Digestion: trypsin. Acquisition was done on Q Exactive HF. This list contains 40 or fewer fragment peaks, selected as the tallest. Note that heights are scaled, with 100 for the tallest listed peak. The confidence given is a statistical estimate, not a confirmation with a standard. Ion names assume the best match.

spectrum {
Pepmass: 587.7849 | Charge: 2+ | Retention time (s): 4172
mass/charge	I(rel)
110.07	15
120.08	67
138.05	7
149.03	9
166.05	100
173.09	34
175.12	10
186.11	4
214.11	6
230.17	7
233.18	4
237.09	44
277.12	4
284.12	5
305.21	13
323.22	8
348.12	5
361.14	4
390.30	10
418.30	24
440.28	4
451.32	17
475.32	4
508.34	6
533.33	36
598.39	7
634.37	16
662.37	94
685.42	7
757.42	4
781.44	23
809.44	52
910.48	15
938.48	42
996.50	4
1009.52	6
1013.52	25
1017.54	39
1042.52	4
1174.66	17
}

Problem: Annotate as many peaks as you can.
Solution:
m/z 166.05: y(1)
m/z 237.09: y(2)
m/z 418.30: b(1)
m/z 533.33: b(2)
m/z 662.37: b(3)
m/z 809.44: b(4)
m/z 938.48: b(5)
m/z 1009.52: b(6)
m/z 173.09: y(2)-CH4SO
m/z 348.12: y(3)-H2O
m/z 390.30: a(1)
m/z 634.37: a(3)
m/z 781.44: a(4)
m/z 910.48: a(5)
m/z 277.12: internal EF
m/z 120.08: immonium F
m/z 305.21: tag ion

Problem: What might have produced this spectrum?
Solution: (+304.21)-IDEFEAM(+15.99) (confidence 99%)

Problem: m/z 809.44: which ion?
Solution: You are looking at b(4) at m/z 809.44, which corresponds to the first 4 residues (IDEF), charge 1+.

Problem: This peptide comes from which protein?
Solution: Ezrin (Ezr, P31977), residues 580 to 586 (other genes whose proteins hold it: 1).

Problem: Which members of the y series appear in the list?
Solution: y1 and y2.

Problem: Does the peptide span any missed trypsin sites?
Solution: No, none.